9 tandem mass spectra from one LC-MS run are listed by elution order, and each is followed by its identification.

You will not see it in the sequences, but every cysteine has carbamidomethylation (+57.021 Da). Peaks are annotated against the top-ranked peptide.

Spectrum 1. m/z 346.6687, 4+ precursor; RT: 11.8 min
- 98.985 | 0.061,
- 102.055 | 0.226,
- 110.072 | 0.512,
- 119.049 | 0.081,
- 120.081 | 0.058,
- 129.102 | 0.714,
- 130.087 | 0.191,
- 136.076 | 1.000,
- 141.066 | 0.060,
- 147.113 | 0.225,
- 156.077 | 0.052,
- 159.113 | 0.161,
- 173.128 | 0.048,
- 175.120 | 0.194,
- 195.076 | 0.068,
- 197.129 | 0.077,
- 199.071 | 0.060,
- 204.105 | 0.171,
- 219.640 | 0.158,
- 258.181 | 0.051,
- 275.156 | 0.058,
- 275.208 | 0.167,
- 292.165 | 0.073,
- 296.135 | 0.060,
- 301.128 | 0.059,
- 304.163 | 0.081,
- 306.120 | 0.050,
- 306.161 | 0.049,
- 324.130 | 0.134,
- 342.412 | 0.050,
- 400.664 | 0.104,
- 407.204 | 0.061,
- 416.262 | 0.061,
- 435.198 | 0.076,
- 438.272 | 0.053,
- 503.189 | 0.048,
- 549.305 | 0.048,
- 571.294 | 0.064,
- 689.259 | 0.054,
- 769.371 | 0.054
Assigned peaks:
  147.113 y1 +K
  275.208 y2 +K
  438.272 y3 +Y
  219.640 y3^2
  769.371 y6 +SDE
  129.102 y1-18
  130.087 y1-17
  258.181 y2-17
  549.305 y4-18
  275.156 y4-18^2
  435.198 b4-17
  400.664 b7-17^2
  342.412 precursor-17^4
  292.165 internal YK
  301.128 internal HY
  306.120 internal GEH-18
  324.130 internal GEH
  503.189 internal HYSD
  102.055 immonium E
  110.072 immonium H
  136.076 immonium Y
Putative peptide: KGEHYSDEYKK
Chance of being right: 0.90
Could also be: none

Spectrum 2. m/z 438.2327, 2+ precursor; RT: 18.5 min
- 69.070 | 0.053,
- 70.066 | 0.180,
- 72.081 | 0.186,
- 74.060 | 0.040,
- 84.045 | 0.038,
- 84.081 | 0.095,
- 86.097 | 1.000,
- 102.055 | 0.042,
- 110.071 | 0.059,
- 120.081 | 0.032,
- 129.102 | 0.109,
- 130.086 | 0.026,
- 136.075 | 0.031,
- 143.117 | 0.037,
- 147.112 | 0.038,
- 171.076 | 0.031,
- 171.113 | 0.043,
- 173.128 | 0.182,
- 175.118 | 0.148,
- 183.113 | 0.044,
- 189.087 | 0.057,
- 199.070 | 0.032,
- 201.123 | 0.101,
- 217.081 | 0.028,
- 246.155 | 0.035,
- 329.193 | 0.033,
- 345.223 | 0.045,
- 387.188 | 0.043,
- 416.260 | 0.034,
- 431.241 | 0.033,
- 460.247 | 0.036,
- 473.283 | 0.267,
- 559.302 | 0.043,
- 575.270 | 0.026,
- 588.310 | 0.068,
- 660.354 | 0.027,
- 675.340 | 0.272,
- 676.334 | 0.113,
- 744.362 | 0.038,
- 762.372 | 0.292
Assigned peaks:
  175.118 y1 +R
  246.155 y2 +A
  345.223 y3 +V
  416.260 y4 +A
  473.283 y5 +G
  588.310 y6 +D
  675.340 y7 +S
  762.372 y8 +S
  201.123 b2 +IS
  744.362 y8-18
  183.113 b2-18
  173.128 a2
  143.117 internal AV-28
  171.113 internal AV
  72.081 immonium V
  86.097 immonium L/I
Putative peptide: ISSDGAVAR
Chance of being right: 0.99
Could also be: none

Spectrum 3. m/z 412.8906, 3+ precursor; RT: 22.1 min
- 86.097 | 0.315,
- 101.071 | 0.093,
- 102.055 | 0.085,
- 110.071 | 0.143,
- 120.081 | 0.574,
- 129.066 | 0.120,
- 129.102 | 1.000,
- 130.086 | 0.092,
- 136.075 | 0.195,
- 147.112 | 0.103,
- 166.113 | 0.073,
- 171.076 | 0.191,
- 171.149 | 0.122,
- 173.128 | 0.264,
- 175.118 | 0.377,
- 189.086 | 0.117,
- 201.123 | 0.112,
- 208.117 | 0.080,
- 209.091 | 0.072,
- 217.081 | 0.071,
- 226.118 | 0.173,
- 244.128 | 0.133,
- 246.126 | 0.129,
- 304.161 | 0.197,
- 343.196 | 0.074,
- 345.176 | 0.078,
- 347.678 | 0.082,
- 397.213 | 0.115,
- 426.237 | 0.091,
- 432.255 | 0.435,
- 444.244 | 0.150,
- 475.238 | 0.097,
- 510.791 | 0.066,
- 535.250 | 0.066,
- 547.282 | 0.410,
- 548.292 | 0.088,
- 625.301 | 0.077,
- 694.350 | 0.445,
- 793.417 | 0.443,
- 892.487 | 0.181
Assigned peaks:
  175.118 y1 +R
  304.161 y2 +E
  432.255 y3 +K
  547.282 y4 +D
  694.350 y5 +F
  347.678 y5^2
  793.417 y6 +V
  397.213 y6^2
  892.487 y7 +V
  510.791 y8^2 +K
  217.081 b2 +TD
  345.176 b3 +K
  444.244 b4 +V
  208.117 y3-17^2
  426.237 b4-18
  189.086 a2
  244.128 internal DK
  343.196 internal DKV
  102.055 immonium E
  120.081 immonium F
Putative peptide: TDKVVFDKER
Chance of being right: 0.99
Could also be: none

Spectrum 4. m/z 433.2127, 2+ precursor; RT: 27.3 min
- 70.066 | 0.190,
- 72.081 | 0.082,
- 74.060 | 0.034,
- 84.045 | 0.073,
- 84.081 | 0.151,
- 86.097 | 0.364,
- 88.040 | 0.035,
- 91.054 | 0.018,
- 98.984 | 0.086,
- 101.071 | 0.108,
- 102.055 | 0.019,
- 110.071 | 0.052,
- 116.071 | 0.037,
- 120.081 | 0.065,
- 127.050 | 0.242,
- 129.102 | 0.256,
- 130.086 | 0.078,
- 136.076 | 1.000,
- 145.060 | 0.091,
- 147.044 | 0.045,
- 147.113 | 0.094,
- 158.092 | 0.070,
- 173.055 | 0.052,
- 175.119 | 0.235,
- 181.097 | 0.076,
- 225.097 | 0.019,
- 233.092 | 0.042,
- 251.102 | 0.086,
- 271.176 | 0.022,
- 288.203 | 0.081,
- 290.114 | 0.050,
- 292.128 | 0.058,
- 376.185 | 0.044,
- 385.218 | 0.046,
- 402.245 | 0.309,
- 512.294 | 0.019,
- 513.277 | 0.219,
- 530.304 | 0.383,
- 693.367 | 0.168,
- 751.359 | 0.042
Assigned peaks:
  175.119 y1 +R
  288.203 y2 +I
  402.245 y3 +N
  530.304 y4 +Q
  693.367 y5 +Y
  173.055 b2 +GD
  158.092 y1-17
  271.176 y2-17
  385.218 y3-17
  512.294 y4-18
  513.277 y4-17
  145.060 a2
  292.128 internal YQ
  84.045 immonium Q-17
  86.097 immonium L/I
  88.040 immonium D
  101.071 immonium Q
  136.076 immonium Y
Putative peptide: GDYQNIR
Chance of being right: 0.99
Could also be: none

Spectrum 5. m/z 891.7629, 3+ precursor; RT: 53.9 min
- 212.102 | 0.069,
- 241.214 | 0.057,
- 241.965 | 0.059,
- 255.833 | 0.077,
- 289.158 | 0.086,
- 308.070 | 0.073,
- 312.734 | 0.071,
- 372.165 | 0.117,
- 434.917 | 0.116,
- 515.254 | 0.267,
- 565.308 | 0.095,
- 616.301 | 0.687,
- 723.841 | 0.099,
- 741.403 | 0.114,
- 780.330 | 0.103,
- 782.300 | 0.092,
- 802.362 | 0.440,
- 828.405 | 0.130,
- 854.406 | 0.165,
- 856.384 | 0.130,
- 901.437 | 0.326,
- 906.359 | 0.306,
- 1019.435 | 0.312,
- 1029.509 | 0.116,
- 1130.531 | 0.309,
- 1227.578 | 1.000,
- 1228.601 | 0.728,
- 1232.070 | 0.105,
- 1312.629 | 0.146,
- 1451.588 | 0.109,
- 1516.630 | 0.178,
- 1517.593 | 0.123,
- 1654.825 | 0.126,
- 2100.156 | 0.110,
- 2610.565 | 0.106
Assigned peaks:
  289.158 y2 +NR
  515.254 y4 +PE
  616.301 y5 +T
  802.362 y7 +AD
  901.437 y8 +V
  1029.509 y9 +Q
  1130.531 y10 +T
  1227.578 y11 +P
  1654.825 y15
  1232.070 y21^2
  856.384 b7
  1019.435 b8 +Y
  723.841 b12^2
  372.165 internal AHY
Putative peptide: LPYCNAHYPTTKPTQVADTPENR
Chance of being right: 0.99
Could also be: none

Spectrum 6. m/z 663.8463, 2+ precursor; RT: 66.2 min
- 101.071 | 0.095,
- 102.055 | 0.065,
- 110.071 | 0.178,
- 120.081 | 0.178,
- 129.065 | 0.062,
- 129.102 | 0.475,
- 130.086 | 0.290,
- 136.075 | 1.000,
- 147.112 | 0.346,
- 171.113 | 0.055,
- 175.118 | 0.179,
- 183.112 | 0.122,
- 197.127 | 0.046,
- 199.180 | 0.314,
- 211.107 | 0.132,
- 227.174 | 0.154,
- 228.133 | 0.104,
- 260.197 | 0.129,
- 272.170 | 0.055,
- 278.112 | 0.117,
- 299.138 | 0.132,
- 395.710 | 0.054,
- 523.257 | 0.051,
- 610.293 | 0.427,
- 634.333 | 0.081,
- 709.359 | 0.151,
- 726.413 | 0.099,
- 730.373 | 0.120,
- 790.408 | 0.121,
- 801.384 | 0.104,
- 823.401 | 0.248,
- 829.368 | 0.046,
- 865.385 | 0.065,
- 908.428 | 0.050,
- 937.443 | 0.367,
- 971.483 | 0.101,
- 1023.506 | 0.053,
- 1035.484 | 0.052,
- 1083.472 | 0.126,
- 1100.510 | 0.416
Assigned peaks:
  175.118 y1 +R
  523.257 y4 +NYA
  610.293 y5 +S
  709.359 y6 +V
  823.401 y7 +N
  937.443 y8 +N
  1100.510 y9 +Y
  227.174 b2 +LL
  1083.472 y9-17
  199.180 a2
  278.112 internal YN
  136.075 immonium Y
Putative peptide: LLYNNVSNYAR
Chance of being right: 0.99
Could also be: none

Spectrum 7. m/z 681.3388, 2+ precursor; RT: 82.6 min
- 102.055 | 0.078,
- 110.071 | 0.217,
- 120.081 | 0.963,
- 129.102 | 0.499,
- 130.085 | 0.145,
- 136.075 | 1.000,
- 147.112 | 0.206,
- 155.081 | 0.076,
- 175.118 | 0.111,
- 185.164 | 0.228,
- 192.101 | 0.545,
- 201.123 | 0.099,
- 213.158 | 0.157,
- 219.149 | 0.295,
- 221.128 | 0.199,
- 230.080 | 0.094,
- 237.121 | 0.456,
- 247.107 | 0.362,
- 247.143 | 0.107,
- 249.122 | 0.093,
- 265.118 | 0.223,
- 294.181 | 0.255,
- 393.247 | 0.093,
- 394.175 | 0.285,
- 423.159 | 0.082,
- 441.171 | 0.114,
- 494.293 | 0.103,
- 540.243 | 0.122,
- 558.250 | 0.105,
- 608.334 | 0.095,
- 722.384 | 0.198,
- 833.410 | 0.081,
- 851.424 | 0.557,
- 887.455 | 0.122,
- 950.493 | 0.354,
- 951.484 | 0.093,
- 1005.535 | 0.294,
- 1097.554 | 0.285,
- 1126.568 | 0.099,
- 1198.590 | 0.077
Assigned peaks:
  147.112 y1 +K
  294.181 y2 +F
  393.247 y3 +V
  494.293 y4 +T
  608.334 y5 +N
  722.384 y6 +N
  851.424 y7 +E
  950.493 y8 +V
  1097.554 y9 +F
  1198.590 y10 +T
  265.118 b2 +YT
  129.102 y1-18
  130.085 y1-17
  833.410 y7-18
  247.107 b2-18
  394.175 b3-18
  237.121 a2
  201.123 internal TV
  219.149 internal FV-28
  221.128 internal TF-28
  247.143 internal FV
  249.122 internal TF
  102.055 immonium E
  120.081 immonium F
  136.075 immonium Y
Putative peptide: YTFVENNTVFK
Chance of being right: 0.99
Could also be: none

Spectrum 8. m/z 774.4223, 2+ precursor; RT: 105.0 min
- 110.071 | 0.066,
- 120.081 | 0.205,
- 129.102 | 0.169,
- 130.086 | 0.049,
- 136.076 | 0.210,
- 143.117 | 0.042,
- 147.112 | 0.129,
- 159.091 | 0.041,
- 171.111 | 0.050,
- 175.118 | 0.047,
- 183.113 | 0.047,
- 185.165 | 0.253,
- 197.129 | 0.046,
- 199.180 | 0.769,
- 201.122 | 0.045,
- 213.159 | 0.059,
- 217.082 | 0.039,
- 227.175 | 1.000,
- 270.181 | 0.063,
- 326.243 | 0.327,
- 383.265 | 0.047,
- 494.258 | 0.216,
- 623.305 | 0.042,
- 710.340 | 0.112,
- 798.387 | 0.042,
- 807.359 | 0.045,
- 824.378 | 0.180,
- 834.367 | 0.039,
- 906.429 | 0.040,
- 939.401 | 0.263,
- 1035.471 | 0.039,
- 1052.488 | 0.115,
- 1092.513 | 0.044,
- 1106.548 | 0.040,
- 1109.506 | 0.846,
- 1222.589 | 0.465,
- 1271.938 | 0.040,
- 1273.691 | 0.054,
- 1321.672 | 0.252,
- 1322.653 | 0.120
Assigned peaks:
  147.112 y1 +K
  494.258 y4 +FAE
  623.305 y5 +E
  710.340 y6 +S
  824.378 y7 +N
  939.401 y8 +D
  1052.488 y9 +I
  1109.506 y10 +G
  1222.589 y11 +I
  1321.672 y12 +V
  227.175 b2 +II
  326.243 b3 +V
  129.102 y1-18
  130.086 y1-17
  807.359 y7-17
  1035.471 y9-17
  199.180 a2
  143.117 internal IG-28
  171.111 internal IG
  185.165 internal IV-28
  213.159 internal IV
  217.082 internal SE
  270.181 internal VIG
  383.265 internal IVIG
  120.081 immonium F
Putative peptide: IIVIGIDNSEFAEK
Chance of being right: 0.99
Could also be: none

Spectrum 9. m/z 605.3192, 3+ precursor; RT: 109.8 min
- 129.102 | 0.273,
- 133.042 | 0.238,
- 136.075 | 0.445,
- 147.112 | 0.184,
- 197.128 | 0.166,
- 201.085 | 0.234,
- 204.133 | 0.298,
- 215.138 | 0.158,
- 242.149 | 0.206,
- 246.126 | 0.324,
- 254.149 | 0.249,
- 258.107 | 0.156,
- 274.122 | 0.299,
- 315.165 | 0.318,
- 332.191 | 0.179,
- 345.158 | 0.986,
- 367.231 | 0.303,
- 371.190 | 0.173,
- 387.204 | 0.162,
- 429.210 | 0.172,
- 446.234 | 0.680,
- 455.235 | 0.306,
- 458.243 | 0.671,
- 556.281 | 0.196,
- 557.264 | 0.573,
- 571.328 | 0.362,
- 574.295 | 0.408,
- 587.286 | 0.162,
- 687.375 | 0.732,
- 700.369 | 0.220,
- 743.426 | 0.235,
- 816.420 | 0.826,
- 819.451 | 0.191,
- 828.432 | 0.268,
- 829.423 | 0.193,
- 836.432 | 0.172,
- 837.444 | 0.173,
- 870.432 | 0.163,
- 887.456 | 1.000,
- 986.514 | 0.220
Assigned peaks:
  147.112 y1 +K
  204.133 y2 +G
  332.191 y3 +Q
  446.234 y4 +N
  574.295 y5 +Q
  687.375 y6 +L
  816.420 y7 +E
  887.456 y8 +A
  986.514 y9 +V
  345.158 b3 +LAC
  458.243 b4 +I
  571.328 b5 +I
  700.369 b6 +E
  828.432 b7 +Q
  129.102 y1-18
  315.165 y3-17
  429.210 y4-17
  557.264 y5-17
  870.432 y8-17
  201.085 internal AE
  242.149 internal LQ
  246.126 internal CI-28
  258.107 internal EQ
  274.122 internal CI
  371.190 internal IEQ
  387.204 internal CII
  133.042 immonium C(cam)
Putative peptide: LACIIEQVAELQNQGK
Chance of being right: 0.99
Could also be: none

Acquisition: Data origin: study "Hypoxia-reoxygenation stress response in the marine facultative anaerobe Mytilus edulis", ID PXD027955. This one is from Mytilus edulis. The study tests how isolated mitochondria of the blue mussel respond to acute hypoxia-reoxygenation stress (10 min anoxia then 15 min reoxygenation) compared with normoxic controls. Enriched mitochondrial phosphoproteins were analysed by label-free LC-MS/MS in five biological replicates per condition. Sample details: material: digestive gland mitochondria; extract: phosphoprotein enrichment; treatment: normoxic control. Digestion enzyme: trypsin. Instrument: Q Exactive.